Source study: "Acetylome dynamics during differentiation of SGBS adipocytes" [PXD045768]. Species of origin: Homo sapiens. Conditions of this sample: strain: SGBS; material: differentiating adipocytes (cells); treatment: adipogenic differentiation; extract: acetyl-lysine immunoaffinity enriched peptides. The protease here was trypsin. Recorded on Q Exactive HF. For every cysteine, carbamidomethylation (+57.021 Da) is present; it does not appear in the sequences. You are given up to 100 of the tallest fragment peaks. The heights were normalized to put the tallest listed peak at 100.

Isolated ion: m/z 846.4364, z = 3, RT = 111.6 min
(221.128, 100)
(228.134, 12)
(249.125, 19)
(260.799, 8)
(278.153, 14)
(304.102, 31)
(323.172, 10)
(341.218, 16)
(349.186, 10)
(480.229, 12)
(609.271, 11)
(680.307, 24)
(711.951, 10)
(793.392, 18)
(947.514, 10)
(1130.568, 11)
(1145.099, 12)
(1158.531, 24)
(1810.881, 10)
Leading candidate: TFGK(ac)LLVEHQAISFMLAEMAMK (strong, 90%)
Theoretical neutral mass: 2536.2892 Da
Precursor error: -0.7 ppm
Intensity explained: 78%
Bond coverage: 8 of 21
Taxon: Homo sapiens
Order not shown by the fragments: T1-F2, G3-I12, S13-M15, M21-K22
Peaks accounted for:
ion	m/z
a2	221.128
y10	1158.531
y6	680.307
b2	249.125
y7	793.392
internal GK(ac)L	341.218
y2	278.153
internal GK(ac)	228.134
y4	480.229
y20 2+	1145.099
b20 2+	1130.568
y5	609.271
y3	349.186